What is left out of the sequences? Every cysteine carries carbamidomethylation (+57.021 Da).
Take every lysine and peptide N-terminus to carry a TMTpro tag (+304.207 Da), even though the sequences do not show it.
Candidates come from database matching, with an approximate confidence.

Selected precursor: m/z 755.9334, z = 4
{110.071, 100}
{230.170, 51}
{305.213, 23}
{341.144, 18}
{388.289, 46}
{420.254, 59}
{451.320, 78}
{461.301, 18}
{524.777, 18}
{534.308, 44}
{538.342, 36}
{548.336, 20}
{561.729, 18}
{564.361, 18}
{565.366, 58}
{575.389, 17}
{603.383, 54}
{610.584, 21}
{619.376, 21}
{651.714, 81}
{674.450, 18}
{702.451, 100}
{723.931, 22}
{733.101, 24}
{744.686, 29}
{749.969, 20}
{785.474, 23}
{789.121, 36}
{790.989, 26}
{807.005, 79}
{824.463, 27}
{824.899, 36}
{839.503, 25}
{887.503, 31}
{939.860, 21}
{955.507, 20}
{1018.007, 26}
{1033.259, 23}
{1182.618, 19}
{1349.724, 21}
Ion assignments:
- y1 +K, 451.320
- y2 +N, 565.366
- y4 +CV, 824.463
- y5 +M, 955.507
- y7 +NI, 1182.618
- b3 +QGI, 603.383
- b4 +V, 702.451
- b5 +H, 839.503
- b5^2, 420.254
- b7^2 +LD, 534.308
- b9^2 +LK, 807.005
- b9^3, 538.342
- b12^3 +PEN, 651.714
- b14^3 +IM, 733.101
- y2-17, 548.336
- a3, 575.389
- a4, 674.450
- int(PEN), 341.144
- imm(H), 110.071
- whole tag, 305.213
Best candidate: QGIVHLDLKPENIMCVNK (99%)
Intensity explained: 63%
Cleavages seen: 11 of 17
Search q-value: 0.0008
Neutral mass: 3019.704 Da

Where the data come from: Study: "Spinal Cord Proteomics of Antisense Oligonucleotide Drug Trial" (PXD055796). The material is from Homo sapiens. Sample conditions: run type: fraction series; material: spinal cord tissue; extract: high-pH reversed-phase peptide fraction; fraction: 24. Digested with trypsin. Fragment spectra were generated by HCD and measured on Orbitrap Astral.